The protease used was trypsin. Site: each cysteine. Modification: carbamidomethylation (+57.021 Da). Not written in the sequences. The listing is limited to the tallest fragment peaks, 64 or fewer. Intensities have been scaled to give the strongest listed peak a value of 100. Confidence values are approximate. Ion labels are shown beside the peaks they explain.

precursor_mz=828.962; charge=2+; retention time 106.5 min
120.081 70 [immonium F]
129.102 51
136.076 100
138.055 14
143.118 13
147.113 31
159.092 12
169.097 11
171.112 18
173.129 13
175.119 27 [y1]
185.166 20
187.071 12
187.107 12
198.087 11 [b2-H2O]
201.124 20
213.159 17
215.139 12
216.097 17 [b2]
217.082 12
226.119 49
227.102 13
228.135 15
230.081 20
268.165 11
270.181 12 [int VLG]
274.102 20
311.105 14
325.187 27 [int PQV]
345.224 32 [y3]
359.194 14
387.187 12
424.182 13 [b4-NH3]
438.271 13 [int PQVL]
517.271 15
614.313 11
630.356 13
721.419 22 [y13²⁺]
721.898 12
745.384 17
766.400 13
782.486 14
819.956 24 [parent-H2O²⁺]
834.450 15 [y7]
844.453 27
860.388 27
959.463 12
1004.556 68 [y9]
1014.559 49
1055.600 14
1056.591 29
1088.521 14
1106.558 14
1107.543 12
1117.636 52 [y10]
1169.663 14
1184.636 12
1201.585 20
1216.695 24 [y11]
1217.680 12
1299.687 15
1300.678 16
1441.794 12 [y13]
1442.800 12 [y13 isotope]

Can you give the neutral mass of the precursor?
Neutral mass: 1655.909 Da; formula: (m/z − 1.00728) × 2.

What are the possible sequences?
QSPQVLGLQFVDGIR (90%)

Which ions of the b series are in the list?
b2.

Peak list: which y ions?
y1, y3, y7, y9, y10, y11 and y13.

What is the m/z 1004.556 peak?
m/z 1004.556 = y9; the last 9 residues (GLQFVDGIR), charge 1+.

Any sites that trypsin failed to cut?
No.